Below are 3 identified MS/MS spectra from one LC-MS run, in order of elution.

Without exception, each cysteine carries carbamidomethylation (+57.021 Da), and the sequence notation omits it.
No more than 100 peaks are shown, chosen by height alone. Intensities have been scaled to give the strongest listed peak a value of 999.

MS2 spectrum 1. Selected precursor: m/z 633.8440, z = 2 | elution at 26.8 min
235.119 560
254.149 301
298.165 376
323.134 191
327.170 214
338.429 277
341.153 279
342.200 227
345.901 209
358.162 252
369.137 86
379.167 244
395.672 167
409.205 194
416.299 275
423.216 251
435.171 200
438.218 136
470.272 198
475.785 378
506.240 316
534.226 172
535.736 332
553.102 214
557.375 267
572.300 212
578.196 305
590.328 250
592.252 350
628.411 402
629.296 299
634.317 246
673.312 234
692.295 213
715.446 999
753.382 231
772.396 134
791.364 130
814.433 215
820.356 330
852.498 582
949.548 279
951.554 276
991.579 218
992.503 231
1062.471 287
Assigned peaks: b5-H2O = 534.226; y5 = 557.375; y6 = 628.411; b7-H2O = 692.295; y7 = 715.446; b8-H2O = 791.364; y8 = 852.498; y9 = 949.548
Interpretation: ESTPHSAVVALR (probable, 90%)

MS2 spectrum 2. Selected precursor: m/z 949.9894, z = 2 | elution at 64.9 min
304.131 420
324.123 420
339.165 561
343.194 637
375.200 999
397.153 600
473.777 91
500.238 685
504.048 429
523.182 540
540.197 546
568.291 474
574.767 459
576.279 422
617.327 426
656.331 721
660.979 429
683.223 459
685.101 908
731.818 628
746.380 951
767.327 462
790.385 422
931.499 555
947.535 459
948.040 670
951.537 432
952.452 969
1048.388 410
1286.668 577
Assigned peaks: y3 = 375.200; b5 = 500.238; y5 = 617.327; y6 = 746.380; b9-NH3 = 952.452; y11 = 1286.668
Interpretation: AEGLEINEIALEELAER (probable, 90%)

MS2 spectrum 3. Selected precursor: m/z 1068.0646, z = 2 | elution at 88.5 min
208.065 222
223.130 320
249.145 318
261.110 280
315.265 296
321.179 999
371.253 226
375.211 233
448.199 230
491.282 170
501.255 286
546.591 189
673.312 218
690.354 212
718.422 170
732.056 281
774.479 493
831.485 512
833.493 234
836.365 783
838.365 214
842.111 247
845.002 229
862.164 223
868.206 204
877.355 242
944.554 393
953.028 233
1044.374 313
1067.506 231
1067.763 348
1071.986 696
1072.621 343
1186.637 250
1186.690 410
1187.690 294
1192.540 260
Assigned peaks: y3 = 321.179; y5 = 491.282; y8 = 774.479; y9 = 831.485; b7 = 836.365; y16(2+) = 845.002; y18(2+) = 953.028; y11 = 1072.621; y12 = 1186.690; y12+i = 1187.690
Interpretation: DDSEYLLLNQLGGILGLSSK (probable, 90%)

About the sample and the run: The origin of the sample is Arabidopsis thaliana. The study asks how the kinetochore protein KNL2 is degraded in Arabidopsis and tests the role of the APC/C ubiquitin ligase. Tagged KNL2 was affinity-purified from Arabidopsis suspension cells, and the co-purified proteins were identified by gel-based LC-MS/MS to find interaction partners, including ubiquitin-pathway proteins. Experimental condition: extract: IgG bead affinity purification, in-gel tryptic digest. The digesting enzyme was trypsin. Instrument used: maXis.